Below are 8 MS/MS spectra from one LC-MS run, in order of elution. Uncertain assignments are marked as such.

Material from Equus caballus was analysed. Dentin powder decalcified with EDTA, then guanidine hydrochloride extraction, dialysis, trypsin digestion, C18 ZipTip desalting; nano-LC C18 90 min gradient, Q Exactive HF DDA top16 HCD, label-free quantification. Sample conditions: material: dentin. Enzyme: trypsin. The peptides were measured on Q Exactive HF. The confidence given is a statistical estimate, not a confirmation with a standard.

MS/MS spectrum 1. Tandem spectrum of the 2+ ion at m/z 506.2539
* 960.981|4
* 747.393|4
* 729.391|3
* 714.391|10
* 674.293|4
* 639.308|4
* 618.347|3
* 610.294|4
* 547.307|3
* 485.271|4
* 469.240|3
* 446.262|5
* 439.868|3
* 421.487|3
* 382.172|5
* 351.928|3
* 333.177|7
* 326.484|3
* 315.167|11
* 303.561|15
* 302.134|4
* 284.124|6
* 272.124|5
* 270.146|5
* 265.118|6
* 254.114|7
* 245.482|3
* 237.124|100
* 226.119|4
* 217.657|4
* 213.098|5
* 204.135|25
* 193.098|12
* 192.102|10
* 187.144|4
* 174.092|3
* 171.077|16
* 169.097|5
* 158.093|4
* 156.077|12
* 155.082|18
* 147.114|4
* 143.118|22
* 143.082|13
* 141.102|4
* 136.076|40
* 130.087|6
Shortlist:
  TYEATLE[+57.0215]K - 70%
Assigned peaks: 130.087 = y1-NH3 | 136.076 = immonium Y | 147.114 = y1 | 237.124 = a2 | 265.118 = b2 | 284.124 = internal EAT-H2O | 302.134 = internal EAT | 315.167 = y2-H2O | 333.177 = y2 | 446.262 = y3 | 547.307 = y4 | 618.347 = y5 | 729.391 = y6-H2O | 747.393 = y6

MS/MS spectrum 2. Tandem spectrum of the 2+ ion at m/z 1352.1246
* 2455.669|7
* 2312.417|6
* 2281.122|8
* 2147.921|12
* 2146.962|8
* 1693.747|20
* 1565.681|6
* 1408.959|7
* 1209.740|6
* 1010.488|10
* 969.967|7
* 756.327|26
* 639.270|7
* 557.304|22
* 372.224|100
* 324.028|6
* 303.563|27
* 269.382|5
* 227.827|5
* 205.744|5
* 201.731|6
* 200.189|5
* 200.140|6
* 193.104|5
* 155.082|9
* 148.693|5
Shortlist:
  GAP[+15.9949]GDRGEP[+15.9949]GPP[+15.9949]GPAGFAGPP[+15.9949]GADGQPGAK - 30%
Assigned peaks: 155.082 = internal GP | 200.140 = y2-H2O | 372.224 = y4 | 557.304 = y6 | 756.327 = b8 | 1010.488 = y11 | 1693.747 = b19

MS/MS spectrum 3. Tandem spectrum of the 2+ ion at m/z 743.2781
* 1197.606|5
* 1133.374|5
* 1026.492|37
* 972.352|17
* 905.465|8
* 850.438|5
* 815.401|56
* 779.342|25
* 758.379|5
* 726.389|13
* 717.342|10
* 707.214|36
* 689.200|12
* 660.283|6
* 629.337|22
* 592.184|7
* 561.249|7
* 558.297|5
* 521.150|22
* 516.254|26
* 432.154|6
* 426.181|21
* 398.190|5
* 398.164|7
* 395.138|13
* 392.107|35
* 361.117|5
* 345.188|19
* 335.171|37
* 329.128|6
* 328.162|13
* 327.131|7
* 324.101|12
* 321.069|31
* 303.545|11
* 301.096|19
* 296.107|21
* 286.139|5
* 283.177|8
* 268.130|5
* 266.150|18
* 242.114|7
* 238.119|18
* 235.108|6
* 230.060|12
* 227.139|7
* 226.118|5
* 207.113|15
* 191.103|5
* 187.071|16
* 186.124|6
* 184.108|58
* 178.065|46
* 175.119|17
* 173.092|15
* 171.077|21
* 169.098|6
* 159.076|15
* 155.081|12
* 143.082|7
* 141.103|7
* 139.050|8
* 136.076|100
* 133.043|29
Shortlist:
  C[+57.0215]C[+57.0215]AEADPPAC[+57.0215]YAT - 99%
Elemental formula: C59H88N16O23S3
Intensity explained: 38%
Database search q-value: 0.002
Source protein: Albumin (ALB, A0A3Q2I2E9)
Location: 420-432
Species: Equus caballus
Peptide ends: one end was not made by the enzyme
Assigned peaks: 133.043 = a1 | 136.076 = immonium Y | 173.092 = y2-H2O | 191.103 = y2 | 266.150 = internal PPA | 321.069 = b2 | 329.128 = internal PAC[+57.0215] | 361.117 = internal C[+57.0215]AE | 392.107 = b3 | 395.138 = internal AC[+57.0215]Y | 426.181 = internal PPAC[+57.0215] | 432.154 = internal C[+57.0215]AEA | 521.150 = b4 | 592.184 = b5 | 660.283 = internal PPAC[+57.0215]YA | 689.200 = b6-H2O | 707.214 = b6 | 779.342 = y7 | 972.352 = b9

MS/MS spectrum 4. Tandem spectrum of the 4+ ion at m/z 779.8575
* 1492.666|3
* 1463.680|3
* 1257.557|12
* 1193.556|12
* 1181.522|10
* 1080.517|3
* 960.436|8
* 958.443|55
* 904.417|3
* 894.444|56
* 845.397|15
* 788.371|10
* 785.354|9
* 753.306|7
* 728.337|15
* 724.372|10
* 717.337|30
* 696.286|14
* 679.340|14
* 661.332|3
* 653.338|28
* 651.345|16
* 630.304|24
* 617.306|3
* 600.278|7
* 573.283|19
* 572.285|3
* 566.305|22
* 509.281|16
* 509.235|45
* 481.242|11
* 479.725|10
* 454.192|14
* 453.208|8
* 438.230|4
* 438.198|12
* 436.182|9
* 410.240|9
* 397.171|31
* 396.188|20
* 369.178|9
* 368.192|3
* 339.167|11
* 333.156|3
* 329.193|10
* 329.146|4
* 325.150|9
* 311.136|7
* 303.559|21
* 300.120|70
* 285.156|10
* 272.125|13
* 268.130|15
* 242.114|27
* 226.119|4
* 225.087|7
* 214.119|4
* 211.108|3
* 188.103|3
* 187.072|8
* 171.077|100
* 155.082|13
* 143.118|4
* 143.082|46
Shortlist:
  GLP[+15.9949]GPP[+15.9949]GAP[+15.9949]GPQGFQGPP[+15.9949]GEP[+15.9949]GEP[+15.9949]GASGPM[+15.9949]GPR - 35%
Assigned peaks: 143.118 = a2 | 242.114 = internal P[+15.9949]GA | 268.130 = internal P[+15.9949]GP | 300.120 = internal P[+15.9949]GE | 325.150 = internal GPP[+15.9949]G | 329.146 = internal P[+15.9949]GAS | 329.193 = y3 | 333.156 = internal QGF | 339.167 = internal PP[+15.9949]GA | 396.188 = internal P[+15.9949]GPQ | 397.171 = internal PP[+15.9949]GE | 410.240 = a5 | 438.198 = internal P[+15.9949]GPP[+15.9949]G | 438.230 = b5 | 453.208 = internal P[+15.9949]GPQG | 479.725 = y10++ | 509.235 = internal P[+15.9949]GPP[+15.9949]GA | 509.281 = y5-CH4SO | 566.305 = y6-CH4SO | 573.283 = y5 | 600.278 = internal P[+15.9949]GPQGF | 630.304 = y6 | 651.345 = a8 | 653.338 = y7-CH4SO | 661.332 = b8-H2O | 679.340 = b8 | 717.337 = y7 | 724.372 = y8-CH4SO | 788.371 = y8 | 845.397 = y9 | 894.444 = y10-CH4SO | 958.443 = y10 | 1193.556 = y13-CH4SO | 1257.557 = y13 | 1463.680 = b16 | 1492.666 = y16-CH4SO

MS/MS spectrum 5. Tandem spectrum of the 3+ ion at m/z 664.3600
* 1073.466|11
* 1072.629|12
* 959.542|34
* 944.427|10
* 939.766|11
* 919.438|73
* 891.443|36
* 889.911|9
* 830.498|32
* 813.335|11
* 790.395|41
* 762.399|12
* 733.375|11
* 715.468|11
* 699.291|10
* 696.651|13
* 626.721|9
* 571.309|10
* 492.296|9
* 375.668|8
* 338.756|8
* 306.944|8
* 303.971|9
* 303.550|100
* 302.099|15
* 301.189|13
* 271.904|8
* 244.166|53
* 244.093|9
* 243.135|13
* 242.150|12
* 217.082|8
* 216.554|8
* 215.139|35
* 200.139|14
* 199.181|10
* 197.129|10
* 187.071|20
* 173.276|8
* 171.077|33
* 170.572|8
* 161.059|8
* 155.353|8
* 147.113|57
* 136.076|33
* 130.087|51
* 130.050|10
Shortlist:
  RPPGGPGGGGELEN[+0.9840]TLQLIK - 80%
  RPPGGPGGGGELENTLQ[+0.9840]LIK - 10%
Source protein: Olfactomedin like 3 (OLFML3, A0A5F5PWX1)
Location: 204-223
Species: Equus caballus
Assigned peaks for the leading candidate: 130.087 = y1-NH3 | 147.113 = y1 | 244.093 = internal GGE | 715.468 = y6 | 733.375 = b9 | 762.399 = a10 | 790.395 = b10 | 830.498 = y7 | 891.443 = a11 | 919.438 = b11 | 959.542 = y8 | 1072.629 = y9

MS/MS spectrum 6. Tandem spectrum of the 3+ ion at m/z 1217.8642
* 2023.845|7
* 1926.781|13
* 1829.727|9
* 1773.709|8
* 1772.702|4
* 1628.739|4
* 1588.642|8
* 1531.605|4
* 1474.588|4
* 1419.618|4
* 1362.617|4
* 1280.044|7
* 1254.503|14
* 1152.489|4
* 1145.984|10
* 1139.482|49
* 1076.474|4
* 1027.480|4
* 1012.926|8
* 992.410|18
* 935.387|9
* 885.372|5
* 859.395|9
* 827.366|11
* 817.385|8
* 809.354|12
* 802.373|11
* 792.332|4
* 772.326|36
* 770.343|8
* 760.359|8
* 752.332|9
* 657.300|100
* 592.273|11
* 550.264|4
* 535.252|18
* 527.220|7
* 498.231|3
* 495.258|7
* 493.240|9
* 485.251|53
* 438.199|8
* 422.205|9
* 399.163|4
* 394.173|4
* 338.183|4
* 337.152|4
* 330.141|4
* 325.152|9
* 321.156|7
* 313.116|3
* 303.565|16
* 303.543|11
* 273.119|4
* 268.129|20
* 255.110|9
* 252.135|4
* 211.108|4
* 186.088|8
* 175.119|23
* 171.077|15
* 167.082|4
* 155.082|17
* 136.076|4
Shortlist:
  GSQGSQGPAGPP[+15.9949]GPP[+15.9949]GPP[+15.9949]GPPGPSGGGYDFGYDGDFYR - 60%
Assigned peaks: 136.076 = immonium Y | 155.082 = internal GP | 171.077 = internal P[+15.9949]G | 175.119 = y1 | 186.088 = internal QG | 211.108 = internal PP[+15.9949] | 252.135 = internal GPP | 255.110 = b3-H2O | 268.129 = internal GPP[+15.9949] | 273.119 = b3 | 313.116 = b4-NH3 | 321.156 = y2-NH3 | 325.152 = internal GPP[+15.9949]G | 330.141 = b4 | 338.183 = y2 | 399.163 = b5-H2O | 422.205 = internal P[+15.9949]GPPG | 438.199 = internal P[+15.9949]GPP[+15.9949]G | 485.251 = y3 | 493.240 = internal PAGPP[+15.9949]G | 527.220 = b6-H2O | 535.252 = internal PP[+15.9949]GPP[+15.9949]G | 657.300 = y5 | 752.332 = b9-H2O | 770.343 = b9 | 772.326 = y6 | 809.354 = b10-H2O | 827.366 = b10 | 935.387 = y7 | 992.410 = y8 | 1076.474 = b13-H2O | 1139.482 = y9 | 1145.984 = y22++ | 1254.503 = y10 | 1474.588 = y12 | 1531.605 = y13 | 1588.642 = y14 | 1628.739 = b19 | 1772.702 = y16 | 1773.709 = y16 isotope | 1829.727 = y17 | 1926.781 = y18 | 2023.845 = y19

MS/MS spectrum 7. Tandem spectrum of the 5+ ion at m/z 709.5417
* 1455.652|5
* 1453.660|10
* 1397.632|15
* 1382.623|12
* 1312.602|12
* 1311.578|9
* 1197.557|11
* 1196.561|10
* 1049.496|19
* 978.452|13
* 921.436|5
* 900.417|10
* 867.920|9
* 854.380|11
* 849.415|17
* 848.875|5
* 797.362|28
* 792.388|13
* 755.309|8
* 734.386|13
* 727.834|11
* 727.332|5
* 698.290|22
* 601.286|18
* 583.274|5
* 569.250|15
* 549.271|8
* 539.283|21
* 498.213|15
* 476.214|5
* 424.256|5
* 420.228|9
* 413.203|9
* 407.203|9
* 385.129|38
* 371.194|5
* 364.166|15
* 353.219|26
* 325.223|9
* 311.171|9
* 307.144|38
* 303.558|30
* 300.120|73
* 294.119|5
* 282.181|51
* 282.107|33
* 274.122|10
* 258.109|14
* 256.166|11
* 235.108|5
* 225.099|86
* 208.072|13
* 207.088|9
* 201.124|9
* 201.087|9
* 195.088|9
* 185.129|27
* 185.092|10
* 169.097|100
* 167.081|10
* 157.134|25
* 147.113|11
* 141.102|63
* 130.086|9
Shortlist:
  SHC[+57.0215]IAEVKEDDLPSDLPALAADFAEDK[+57.0215]EIC[+57.0215]K - 65%
Assigned peaks: 130.086 = y1-NH3 | 147.113 = y1 | 207.088 = b2-H2O | 225.099 = b2 | 256.166 = internal ALA | 258.109 = internal AAD | 282.107 = internal PSD-H2O | 282.181 = internal LPA | 300.120 = internal PSD | 307.144 = y2 | 353.219 = internal PALA | 371.194 = internal LAAD | 385.129 = b3 | 413.203 = internal DLPS | 420.228 = y3 | 424.256 = internal PALAA | 498.213 = b4 | 539.283 = internal PALAAD | 549.271 = y4 | 569.250 = b5 | 698.290 = b6 | 727.332 = y12++ | 734.386 = y5 | 792.388 = y21+++ | 797.362 = b7 | 848.875 = b15++ | 849.415 = y6 | 867.920 = y15++ | 978.452 = y7 | 1049.496 = y8 | 1196.561 = y9 | 1197.557 = y9 isotope | 1311.578 = y10 | 1382.623 = y11 | 1397.632 = b12 | 1453.660 = y12

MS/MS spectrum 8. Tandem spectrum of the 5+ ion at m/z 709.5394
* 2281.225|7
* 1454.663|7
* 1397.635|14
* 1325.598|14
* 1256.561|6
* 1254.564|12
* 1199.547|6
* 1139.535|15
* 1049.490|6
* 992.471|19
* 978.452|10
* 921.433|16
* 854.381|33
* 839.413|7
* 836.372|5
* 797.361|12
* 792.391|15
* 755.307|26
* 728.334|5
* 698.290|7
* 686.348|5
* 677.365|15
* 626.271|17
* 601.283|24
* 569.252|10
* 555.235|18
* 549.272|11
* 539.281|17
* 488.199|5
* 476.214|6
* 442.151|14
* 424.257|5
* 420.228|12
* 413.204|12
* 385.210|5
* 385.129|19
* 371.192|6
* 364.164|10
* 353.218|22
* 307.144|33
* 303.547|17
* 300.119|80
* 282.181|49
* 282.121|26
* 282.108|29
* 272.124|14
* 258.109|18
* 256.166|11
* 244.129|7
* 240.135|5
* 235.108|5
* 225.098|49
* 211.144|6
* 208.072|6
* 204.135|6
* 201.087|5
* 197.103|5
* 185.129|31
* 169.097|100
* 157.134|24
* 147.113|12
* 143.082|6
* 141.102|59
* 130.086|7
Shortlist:
  [+57.0215]-SHC[+57.0215]IAEVKEDDLPSDLPALAADFAEDKEIC[+57.0215]K - 45%
  SH[+57.0215]C[+57.0215]IAEVKEDDLPSDLPALAADFAEDKEIC[+57.0215]K - 25%
Assigned peaks for the leading candidate: 130.086 = y1-NH3 | 147.113 = y1 | 256.166 = internal ALA | 258.109 = internal AAD | 282.108 = internal PSD-H2O | 282.121 = b2 | 282.181 = internal LPA | 300.119 = internal PSD | 307.144 = y2 | 353.218 = internal PALA | 371.192 = internal LAAD | 413.204 = internal DLPS | 420.228 = y3 | 424.257 = internal PALAA | 442.151 = b3 | 488.199 = internal KEDD | 539.281 = internal PALAAD | 549.272 = y4 | 555.235 = b4 | 626.271 = b5 | 677.365 = y5 | 755.307 = b6 | 792.391 = y6 | 836.372 = b7-H2O | 839.413 = y15++ | 854.381 = b7 | 921.433 = y7 | 992.471 = y8 | 1139.535 = y9 | 1254.564 = y10 | 1325.598 = y11 | 1454.663 = b12